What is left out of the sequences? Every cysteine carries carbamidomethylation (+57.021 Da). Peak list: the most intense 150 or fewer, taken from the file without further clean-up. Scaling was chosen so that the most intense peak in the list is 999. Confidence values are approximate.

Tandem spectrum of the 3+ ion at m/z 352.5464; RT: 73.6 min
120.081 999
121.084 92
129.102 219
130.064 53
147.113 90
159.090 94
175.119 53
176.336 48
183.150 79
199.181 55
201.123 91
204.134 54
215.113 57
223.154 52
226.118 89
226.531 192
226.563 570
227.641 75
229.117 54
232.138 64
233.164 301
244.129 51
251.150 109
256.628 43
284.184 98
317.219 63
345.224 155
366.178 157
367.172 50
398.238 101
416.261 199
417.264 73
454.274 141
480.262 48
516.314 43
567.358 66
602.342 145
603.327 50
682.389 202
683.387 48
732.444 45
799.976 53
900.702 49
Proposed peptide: FILDIHLGK - high
PTMs: none
Formula: C51H82N12O12
Theoretical neutral mass: 1054.6175 Da
Precursor mass error: -0.1 ppm
Share of listed intensity explained: 59%
Cleavages seen: 7 of 8
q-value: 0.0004
Neutral mass: 1054.617 Da
Residues whose order the peaks leave open: F1-I2
Assignments: imm(F) = 120.081, imm(F) iso1 = 121.084, y1-18 = 129.102, y1 = 147.113, internal-LD-28 = 201.123, y2 = 204.134, internal-IH-28 = 223.154, y4^2 = 227.641, internal-LD = 229.117, a2 = 233.164, internal-IH = 251.150, y5^2 = 284.184, y3 = 317.219, internal-DIH = 366.178, y7^2 = 398.238, y4 = 454.274, y5 = 567.358, b5 = 602.342, y6 = 682.389, y6 iso1 = 683.387

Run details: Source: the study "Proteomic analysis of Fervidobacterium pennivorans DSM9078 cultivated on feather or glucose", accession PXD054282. The sample was sourced from Fervidobacterium pennivorans DSM 9078. Sample details: strain: DSM 9078; genome: CP003260. The peptides come from proteins digested with trypsin. Instrument | Orbitrap Exploris 480.